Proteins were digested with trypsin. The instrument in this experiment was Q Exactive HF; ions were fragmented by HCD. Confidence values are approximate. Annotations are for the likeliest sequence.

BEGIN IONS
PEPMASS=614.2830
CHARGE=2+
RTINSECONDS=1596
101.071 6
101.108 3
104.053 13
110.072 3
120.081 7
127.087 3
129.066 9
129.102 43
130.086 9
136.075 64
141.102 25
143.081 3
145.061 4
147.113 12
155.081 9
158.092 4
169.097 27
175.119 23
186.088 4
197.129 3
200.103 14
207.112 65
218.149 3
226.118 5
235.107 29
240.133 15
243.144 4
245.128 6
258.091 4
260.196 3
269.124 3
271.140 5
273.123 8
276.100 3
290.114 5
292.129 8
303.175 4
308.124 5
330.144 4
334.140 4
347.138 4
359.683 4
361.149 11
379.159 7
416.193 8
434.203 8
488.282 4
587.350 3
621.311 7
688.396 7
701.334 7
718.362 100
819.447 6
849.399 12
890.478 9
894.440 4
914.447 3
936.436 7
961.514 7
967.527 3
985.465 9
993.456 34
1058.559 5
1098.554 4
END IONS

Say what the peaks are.
175.119 (y1 +R) | 303.175 (y2 +Q) | 621.311 (y5 +GNF) | 718.362 (y6 +P) | 359.683 (y6(2+)) | 849.399 (y7 +M) | 936.436 (y8 +S) | 993.456 (y9 +G) | 235.107 (b2 +AY) | 292.129 (b3 +G) | 379.159 (b4 +S) | 158.092 (y1-17) | 701.334 (y6-17) | 361.149 (b4-18) | 207.112 (a2) | 127.087 (PG-28 internal) | 145.061 (GS internal) | 155.081 (PG internal) | 258.091 (GSM-18 internal) | 269.124 (PGN internal) | 276.100 (GSM internal) | 290.114 (YGS-18 internal) | 308.124 (YGS internal) | 416.193 (PGNF internal) | 101.071 (immonium Q) | 104.053 (immonium M) | 120.081 (immonium F) | 136.075 (immonium Y)

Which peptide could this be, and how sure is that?
1. AYGSMPGNFQR, firm